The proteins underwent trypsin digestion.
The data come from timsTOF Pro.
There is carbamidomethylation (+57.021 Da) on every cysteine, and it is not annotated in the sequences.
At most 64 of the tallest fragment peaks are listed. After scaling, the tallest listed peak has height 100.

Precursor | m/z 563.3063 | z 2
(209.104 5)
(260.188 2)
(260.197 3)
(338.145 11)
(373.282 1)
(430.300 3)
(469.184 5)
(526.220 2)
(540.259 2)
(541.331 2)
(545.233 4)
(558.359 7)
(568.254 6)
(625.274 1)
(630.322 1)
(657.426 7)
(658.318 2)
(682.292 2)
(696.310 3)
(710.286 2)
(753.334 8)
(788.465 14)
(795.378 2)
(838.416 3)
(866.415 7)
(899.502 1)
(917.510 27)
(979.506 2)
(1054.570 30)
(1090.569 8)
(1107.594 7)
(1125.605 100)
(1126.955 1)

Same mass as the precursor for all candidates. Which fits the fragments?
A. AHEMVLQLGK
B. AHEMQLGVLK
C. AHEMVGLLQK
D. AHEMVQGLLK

Chosen: D (AHEMVQGLLK).

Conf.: confident
What each peak is: 260.197 y(2); 373.282 y(3); 430.300 y(4); 558.359 y(5); 657.426 y(6); 788.465 y(7); 917.510 y(8); 1054.570 y(9); 209.104 b(2); 338.145 b(3); 469.184 b(4); 568.254 b(5); 696.310 b(6); 753.334 b(7); 866.415 b(8); 979.506 b(9); 541.331 y(5)-NH3; 899.502 y(8)-H2O; 540.259 a(5); 838.416 a(8); 1125.605 p